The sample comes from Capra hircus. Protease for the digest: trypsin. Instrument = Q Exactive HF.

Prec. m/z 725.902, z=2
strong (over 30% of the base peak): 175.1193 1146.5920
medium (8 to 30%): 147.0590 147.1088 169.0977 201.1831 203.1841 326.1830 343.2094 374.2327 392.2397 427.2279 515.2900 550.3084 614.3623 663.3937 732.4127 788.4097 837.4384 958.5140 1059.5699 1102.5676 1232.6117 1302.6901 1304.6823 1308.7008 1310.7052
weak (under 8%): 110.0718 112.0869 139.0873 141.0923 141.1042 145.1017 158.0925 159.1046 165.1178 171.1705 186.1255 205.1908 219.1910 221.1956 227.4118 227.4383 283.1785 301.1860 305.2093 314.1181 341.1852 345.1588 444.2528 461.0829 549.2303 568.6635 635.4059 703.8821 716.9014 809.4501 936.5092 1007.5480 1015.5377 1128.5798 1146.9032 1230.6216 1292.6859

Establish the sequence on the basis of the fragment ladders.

Neutral mass 1449.789 Da (precursor m/z 725.902, 2+).

The y series goes from the C-terminus, and its starting value is water plus a proton (19.018):
y1 175.1193: +156.1015 = R
y3 343.2094: +168.0901 = a gap that could be A + P
y4 444.2528: +101.0434 = T
y5 515.2900: +71.0372 = A
y6 614.3623: +99.0723 = V
y? 788.4097: +174.0474 = tentatively S + S
y? 958.5140: +170.1043 = a gap that could be A + V, or G + L/I
y? 1059.5699: +101.0559 = T
Final y -> MH+: 391.23 = S with the terminal +304.21

For the b series, read from the N-terminus and start from a proton (1.007):
b1 392.2397: +391.2324 = S with the terminal +304.21
b3 550.3084: +158.0687 = a gap that could be A + S, or G + T
b4 663.3937: +113.0853 = L/I
b? 837.4384: +174.0447 = tentatively S + S
b? 936.5092: +99.0708 = V
b? 1007.5480: +71.0388 = A

From b 550.3084, y 958.5140 and the neutral mass: 57.02 = G

Together the steps give (+304.21)-STGL{174.0447}VAT{168.0901}R, with each open stretch written as its mass. L = Leu or Ile.

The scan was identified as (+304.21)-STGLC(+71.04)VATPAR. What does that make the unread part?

The gap of 174.0447 is C(+71.04), calculated 174.046.
The gap of 168.0901 is PA, calculated 168.090.
Whole peptide: calculated 1449.792 Da, measured 1449.789.

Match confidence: probable
Ions assigned:
112.0869  imm. R-NH3
158.0925  y1-NH3
175.1193  y1
305.2093  cleaved tag
326.1830  y3-NH3
343.2094  y3
345.1588  internal GLC(+71.04)
392.2397  b1
427.2279  y4-NH3
444.2528  y4
515.2900  y5
550.3084  b3
614.3623  y6
635.4059  a4
663.3937  b4
716.9014  prec-H2O^2
788.4097  y7
809.4501  a5
837.4384  b5
936.5092  b6
958.5140  y9
1007.5480  b7
1059.5699  y10